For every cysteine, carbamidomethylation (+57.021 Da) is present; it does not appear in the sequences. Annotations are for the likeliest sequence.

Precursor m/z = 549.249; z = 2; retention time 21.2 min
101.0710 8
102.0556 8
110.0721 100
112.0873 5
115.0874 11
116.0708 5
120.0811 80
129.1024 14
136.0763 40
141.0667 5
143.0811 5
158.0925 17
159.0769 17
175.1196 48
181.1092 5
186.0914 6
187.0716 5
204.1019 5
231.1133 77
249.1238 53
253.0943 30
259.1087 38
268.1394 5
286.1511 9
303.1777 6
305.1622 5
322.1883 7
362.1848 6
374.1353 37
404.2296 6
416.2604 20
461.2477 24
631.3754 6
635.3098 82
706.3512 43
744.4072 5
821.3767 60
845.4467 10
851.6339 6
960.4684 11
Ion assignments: 175.1196 y1 +R, 303.1777 y2 +Q, 404.2296 y3 +T, 461.2477 y4 +G, 635.3098 y6 +SS, 706.3512 y7 +A, 821.3767 y8 +D, 158.0925 y1-NH3, 286.1511 y2-NH3, 259.1087 b2-H2O, 374.1353 b3-H2O, 102.0556 a1, 249.1238 a2, 141.0667 internal-AS-H2O, 159.0769 internal-AS, 187.0716 internal-DA, 101.0710 immonium Q, 112.0873 immonium R-NH3, 120.0811 immonium F
What it could be:
1) EFDASSGTQR | high
Modifications: none; Calculated monoisotopic mass: 1096.4785 Da; Intensity explained: 59%; Bonds covered: 7 of 9; Protein match: Ig-like domain-containing protein (HMPREF9195_01375, A0AA87TGB8); Order not fixed by the main ion series: E1-F2

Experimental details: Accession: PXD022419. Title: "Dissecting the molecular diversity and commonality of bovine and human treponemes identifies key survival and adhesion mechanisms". The protease used was trypsin. The data come from Q Exactive.